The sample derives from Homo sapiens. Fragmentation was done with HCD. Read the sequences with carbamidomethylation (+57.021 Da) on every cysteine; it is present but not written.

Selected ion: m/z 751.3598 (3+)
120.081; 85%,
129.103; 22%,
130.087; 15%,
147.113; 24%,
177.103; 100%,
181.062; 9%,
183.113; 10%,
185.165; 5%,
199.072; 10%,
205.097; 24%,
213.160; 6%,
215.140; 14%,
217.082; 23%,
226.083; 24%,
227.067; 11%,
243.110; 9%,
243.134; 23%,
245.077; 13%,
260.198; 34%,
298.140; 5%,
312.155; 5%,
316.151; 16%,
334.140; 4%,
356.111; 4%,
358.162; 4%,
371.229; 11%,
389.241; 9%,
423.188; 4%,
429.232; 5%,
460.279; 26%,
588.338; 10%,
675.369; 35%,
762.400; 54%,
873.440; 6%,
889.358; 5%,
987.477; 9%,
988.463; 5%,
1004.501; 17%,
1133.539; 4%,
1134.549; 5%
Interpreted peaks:
* 147.113 = y1
* 260.198 = y2
* 389.241 = y3
* 460.279 = y4
* 588.338 = y5
* 675.369 = y6
* 762.400 = y7
* 1004.501 = y9
* 1133.539 = y10
* 205.097 = b2
* 334.140 = b3
* 129.103 = y1-H2O
* 130.087 = y1-NH3
* 371.229 = y3-H2O
* 873.440 = y8-NH3
* 987.477 = y9-NH3
* 889.358 = b8-H2O
* 177.103 = a2
* 185.165 = internal-VL-CO
* 199.072 = internal-SE-H2O
* 213.160 = internal-VL
* 215.140 = internal-EL-CO
* 217.082 = internal-SE
* 227.067 = internal-ED-H2O
* 243.110 = internal-NQ
* 243.134 = internal-EL
* 245.077 = internal-ED
* 298.140 = internal-SEV-H2O
* 316.151 = internal-SEV
* 358.162 = internal-DEL
* 429.232 = internal-LSEV
* 120.081 = imm F
* 1134.549 = y10+i
ID: GFEDELSEVLENQSSQAELK - confident, 99%
Chemical formula: C95H150N24O39
Calculated mass: 2251.0492 Da
Precursor error: +3.7 ppm
Matched intensity: 91%
Species: Homo sapiens
Precursor neutral mass: 2251.058 Da
Stretches of unproven order: G1-F2, D4-L10, N12-Q13